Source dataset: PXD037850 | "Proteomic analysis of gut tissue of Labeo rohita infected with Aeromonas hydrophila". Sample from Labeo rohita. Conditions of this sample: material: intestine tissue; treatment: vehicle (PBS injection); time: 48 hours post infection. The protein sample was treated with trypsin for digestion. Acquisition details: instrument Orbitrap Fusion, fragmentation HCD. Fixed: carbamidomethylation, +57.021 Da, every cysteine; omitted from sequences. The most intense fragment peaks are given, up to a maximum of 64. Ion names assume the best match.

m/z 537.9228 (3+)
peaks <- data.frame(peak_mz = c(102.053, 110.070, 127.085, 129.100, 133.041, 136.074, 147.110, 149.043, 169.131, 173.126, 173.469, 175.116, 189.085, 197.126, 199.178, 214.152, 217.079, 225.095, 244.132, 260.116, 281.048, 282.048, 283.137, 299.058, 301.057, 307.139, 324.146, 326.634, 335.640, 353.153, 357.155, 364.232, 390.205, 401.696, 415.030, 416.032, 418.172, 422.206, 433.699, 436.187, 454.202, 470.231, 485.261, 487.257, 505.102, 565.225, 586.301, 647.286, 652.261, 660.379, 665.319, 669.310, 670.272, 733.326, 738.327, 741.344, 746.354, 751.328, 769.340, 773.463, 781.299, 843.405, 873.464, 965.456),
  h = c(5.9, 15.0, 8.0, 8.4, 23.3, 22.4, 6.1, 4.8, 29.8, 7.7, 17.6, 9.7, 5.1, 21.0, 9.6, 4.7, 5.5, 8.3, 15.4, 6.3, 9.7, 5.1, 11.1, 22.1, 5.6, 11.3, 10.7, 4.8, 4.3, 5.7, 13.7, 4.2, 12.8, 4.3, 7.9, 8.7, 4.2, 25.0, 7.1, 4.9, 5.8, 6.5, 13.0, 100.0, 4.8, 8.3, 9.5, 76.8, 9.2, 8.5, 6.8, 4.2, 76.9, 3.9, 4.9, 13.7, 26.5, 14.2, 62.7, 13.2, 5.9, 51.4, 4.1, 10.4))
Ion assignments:
175.116 y1
390.205 y4
487.257 y5
244.132 y5^2+
647.286 y6
324.146 y6^2+
746.354 y7
843.405 y8
422.206 y8^2+
225.095 b2
353.153 b3
454.202 b4
670.272 b6
335.640 b6^2+
769.340 b7
433.699 b8^2+
965.456 b9
470.231 y5-NH3
436.187 b4-H2O
652.261 b6-H2O
326.634 b6-H2O^2+
751.328 b7-H2O
741.344 a7
169.131 int(VP-CO)
189.085 int(TD-CO)
197.126 int(VP)
217.079 int(TD)
357.155 int(PVC)
110.070 H immonium
133.041 C(cam) immonium
Hits:
  HSQTTDVPVCPGGTR (99%)
Chemical formula: C65H106N22O24S | Calculated monoisotopic mass: 1610.7471 Da | Precursor mass error: -0.3 ppm | Backbone bonds with an ion: 10 of 14 | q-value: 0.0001 | From protein: Collagen alpha-5(IV) chain-like isoform X2 (ROHU_004517, A0A498NLK2) | Location: 1410-1424 | Measured neutral mass: 1610.747 Da